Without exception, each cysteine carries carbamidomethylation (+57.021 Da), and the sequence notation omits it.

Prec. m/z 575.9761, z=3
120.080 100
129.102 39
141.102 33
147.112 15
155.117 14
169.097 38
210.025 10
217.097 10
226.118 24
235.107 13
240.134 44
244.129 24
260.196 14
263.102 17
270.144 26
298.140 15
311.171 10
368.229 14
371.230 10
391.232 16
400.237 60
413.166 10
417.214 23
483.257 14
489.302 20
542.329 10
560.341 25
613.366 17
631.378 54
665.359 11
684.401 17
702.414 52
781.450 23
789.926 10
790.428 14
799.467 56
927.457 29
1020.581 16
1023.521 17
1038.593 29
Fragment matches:
* 147.112 = y1 +K
* 260.196 = y2 +L
* 489.302 = y4 +TQ
* 560.341 = y5 +A
* 631.378 = y6 +A
* 702.414 = y7 +A
* 799.467 = y8 +P
* 400.237 = y8²⁺
* 1038.593 = y11 +PAA
* 789.926 = y16²⁺
* 263.102 = b2 +FD
* 927.457 = b9
* 129.102 = y1-H2O
* 371.230 = y3-NH3
* 542.329 = y5-H2O
* 613.366 = y6-H2O
* 684.401 = y7-H2O
* 781.450 = y8-H2O
* 391.232 = y8-H2O²⁺
* 1020.581 = y11-H2O
* 235.107 = a2
* 141.102 = int PA-CO
* 169.097 = int PA
* 240.134 = int PAA
* 244.129 = int DK
* 298.140 = int DT(-18.01)V
* 311.171 = int AAPA
* 368.229 = int KPAA
* 413.166 = int DT(-18.01)VD
* 120.080 = imm. F
* 790.428 = y16²⁺ 13C
Plausible peptides:
1) FDT(-18.01)VDKPAAPAAATQLK | 0.45
2) FDTVD(-18.01)KPAAPAAATQLK | 0.40
Same sequence; the site is what is uncertain.
Observed mass: 1724.906 Da

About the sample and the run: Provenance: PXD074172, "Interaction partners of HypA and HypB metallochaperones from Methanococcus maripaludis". The material is from Methanococcus maripaludis. Conditions of this sample: material: Strep-Tactin affinity-purified protein complexes. Peptides were generated by digestion with trypsin. MS instrument: Orbitrap Fusion Lumos.